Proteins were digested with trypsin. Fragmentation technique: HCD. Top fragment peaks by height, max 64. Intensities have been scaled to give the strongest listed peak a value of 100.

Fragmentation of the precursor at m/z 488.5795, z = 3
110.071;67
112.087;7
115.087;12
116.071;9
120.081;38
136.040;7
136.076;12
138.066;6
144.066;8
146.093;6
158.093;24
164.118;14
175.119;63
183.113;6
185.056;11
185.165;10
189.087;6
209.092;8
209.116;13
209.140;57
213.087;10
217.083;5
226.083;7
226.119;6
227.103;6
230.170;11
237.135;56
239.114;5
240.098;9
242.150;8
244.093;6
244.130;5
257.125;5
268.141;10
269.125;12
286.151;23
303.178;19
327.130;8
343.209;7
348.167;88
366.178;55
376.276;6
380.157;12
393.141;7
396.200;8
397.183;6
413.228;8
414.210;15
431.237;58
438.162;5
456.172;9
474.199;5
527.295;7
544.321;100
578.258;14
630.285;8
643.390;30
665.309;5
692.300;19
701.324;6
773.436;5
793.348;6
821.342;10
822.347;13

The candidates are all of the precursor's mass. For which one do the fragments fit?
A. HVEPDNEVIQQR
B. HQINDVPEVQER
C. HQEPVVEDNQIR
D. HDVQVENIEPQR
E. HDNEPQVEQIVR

Candidate A, HVEPDNEVIQQR. Looking at matched b and y ions, we get 10 for A, 1 for B, 1 for C, 2 for D and 1 for E.

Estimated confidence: 99%
Labelled peaks: 110.071 (immonium H); 112.087 (immonium R-NH3); 158.093 (y1-NH3); 175.119 (y1); 209.092 (internal-EP-H2O); 209.140 (a2); 213.087 (internal-PD); 226.083 (internal-NE-H2O); 227.103 (internal-EP); 237.135 (b2); 242.150 (internal-IQ); 244.093 (internal-NE); 257.125 (internal-QQ); 286.151 (y2-NH3); 303.178 (y2); 327.130 (internal-PDN); 348.167 (b3-H2O); 366.178 (b3); 413.228 (y3-H2O); 414.210 (y3-NH3); 431.237 (y3); 456.172 (internal-EPDN); 527.295 (y4-NH3); 544.321 (y4); 578.258 (b5); 643.390 (y5); 692.300 (b6); 793.348 (a7); 821.342 (b7)